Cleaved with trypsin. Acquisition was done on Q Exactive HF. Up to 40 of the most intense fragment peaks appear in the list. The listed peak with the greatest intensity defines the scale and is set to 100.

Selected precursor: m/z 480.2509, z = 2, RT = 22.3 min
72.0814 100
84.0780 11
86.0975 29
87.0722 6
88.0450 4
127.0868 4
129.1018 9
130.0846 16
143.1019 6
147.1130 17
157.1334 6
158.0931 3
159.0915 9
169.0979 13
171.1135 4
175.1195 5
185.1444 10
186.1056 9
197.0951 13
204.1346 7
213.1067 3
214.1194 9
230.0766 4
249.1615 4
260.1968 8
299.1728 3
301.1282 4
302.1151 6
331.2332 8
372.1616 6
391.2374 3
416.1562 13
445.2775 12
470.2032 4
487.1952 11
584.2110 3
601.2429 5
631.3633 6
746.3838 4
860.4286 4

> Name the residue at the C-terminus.
Lysine (K).

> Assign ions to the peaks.
72.0814	imm V
86.0975	imm L/I
147.1130	y1
130.0846	y1-NH3
197.0951	b2-NH3
416.1562	int. NDW
445.2775	y4
487.1952	int. DWNA
129.1018	y1-H2O
159.0915	imm W
214.1194	b2
331.2332	y3
260.1968	y2
631.3633	y5
302.1151	int. DW
746.3838	y6
301.1282	int. WN
860.4286	y7
230.0766	int. ND
299.1728	int. NAI

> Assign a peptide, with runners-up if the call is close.
VNDWNAIK
Reliability: very high
Runners-up: n/a